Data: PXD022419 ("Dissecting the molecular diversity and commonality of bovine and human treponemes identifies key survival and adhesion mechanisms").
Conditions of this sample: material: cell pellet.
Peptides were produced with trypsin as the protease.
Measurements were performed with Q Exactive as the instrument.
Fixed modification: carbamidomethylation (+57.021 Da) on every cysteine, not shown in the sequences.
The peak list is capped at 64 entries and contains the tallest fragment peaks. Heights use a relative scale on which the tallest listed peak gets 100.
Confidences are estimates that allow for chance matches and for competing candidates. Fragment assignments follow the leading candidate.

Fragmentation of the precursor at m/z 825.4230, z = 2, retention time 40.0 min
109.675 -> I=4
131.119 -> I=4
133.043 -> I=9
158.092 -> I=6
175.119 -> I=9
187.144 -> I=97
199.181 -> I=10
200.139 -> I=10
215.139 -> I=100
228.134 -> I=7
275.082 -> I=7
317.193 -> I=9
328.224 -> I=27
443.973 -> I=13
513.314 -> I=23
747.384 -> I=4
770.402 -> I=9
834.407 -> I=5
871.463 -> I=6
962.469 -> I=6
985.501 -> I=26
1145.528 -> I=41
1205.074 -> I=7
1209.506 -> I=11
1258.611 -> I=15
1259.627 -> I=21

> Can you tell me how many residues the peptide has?
A total of 15 residues.

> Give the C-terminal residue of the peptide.
R, that is, arginine.

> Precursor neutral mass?
A neutral mass of 1648.831 Da follows from (m/z − 1.00728) × 2.

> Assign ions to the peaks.
215.139 b2, 187.144 a2, 328.224 b3, 985.501 y10-CH4SO, 513.314 y5, 175.119 y1, 317.193 y3, 133.043 imm. C(cam), 275.082 CN internal, 871.463 y9-CH4SO, 158.092 y1-NH3, 834.407 y8, 747.384 y7

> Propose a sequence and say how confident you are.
{"TIIICNTSSM(ox)PVAAR": "secure"}

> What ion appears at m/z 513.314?
The signal at m/z 513.314 corresponds to y5, namely the last 5 residues (PVAAR), charge 1+.

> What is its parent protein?
V-type ATP synthase alpha chain (atpA, A0A0B7GVM1, Treponema phagedenis), residues 296 to 310.

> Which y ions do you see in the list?
y1, y3, y5, y7 and y8.